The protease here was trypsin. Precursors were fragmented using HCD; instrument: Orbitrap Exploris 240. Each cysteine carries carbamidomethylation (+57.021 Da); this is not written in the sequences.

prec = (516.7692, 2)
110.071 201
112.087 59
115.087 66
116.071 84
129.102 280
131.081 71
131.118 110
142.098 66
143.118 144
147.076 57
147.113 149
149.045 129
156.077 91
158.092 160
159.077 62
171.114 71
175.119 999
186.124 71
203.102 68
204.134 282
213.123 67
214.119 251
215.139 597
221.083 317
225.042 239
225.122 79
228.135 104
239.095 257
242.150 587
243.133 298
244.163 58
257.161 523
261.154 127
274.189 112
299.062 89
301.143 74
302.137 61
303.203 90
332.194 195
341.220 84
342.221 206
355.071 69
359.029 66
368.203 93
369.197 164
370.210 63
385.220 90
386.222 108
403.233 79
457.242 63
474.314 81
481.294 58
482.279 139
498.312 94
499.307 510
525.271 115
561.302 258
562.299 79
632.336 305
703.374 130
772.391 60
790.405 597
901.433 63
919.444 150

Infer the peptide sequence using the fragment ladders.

Since the precursor at m/z 516.7692 has charge 2+, its neutral mass is 1031.524 Da.

Starting from water plus a proton (19.018), the y series reads from the C-terminus:
y1 147.113: +128.095 = K
y2 204.134: +57.021 = G
y3 261.154: +57.020 = G
y4 332.194: +71.040 = A
y5 403.233: +71.039 = A
y7 561.302: +158.069 = a gap that fits A + S, or G + T (order open)
y8 632.336: +71.034 = A
y9 703.374: +71.038 = A
y10 790.405: +87.031 = S
y11 919.444: +129.039 = E
From the final y ion to the whole peptide (MH+): 113.09 = L/I

b series, read from the N-terminus, beginning at a proton (1.007):
b2 243.133: +242.126 = a gap that fits E + L/I, or K + N (order open)
b? 772.391: +529.258 = a gap of unknown composition
Subtract the last b ion from the whole peptide (MH+, less water): 242.13 = a gap that fits E + L/I, or K + N (order open)

These singly charged ions give only part of the sequence: LESAA[gap 158.069]AAGGK. Leu and Ile weigh the same, so both are written L.

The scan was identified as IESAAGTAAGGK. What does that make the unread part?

- GT: calculated 158.069, observed 158.069
Whole peptide: calculated 1031.525 Da, measured 1031.524.

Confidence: 99%
Labelled peaks:
m/z 129.102: y_1-H2O
m/z 147.113: y_1
m/z 186.124: y_2-H2O
m/z 204.134: y_2
m/z 215.139: a_2
m/z 225.122: b_2-H2O
m/z 243.133: b_2
m/z 261.154: y_3
m/z 332.194: y_4
m/z 403.233: y_5
m/z 561.302: y_7
m/z 632.336: y_8
m/z 703.374: y_9
m/z 772.391: b_9
m/z 790.405: y_10
m/z 901.433: y_11-H2O
m/z 919.444: y_11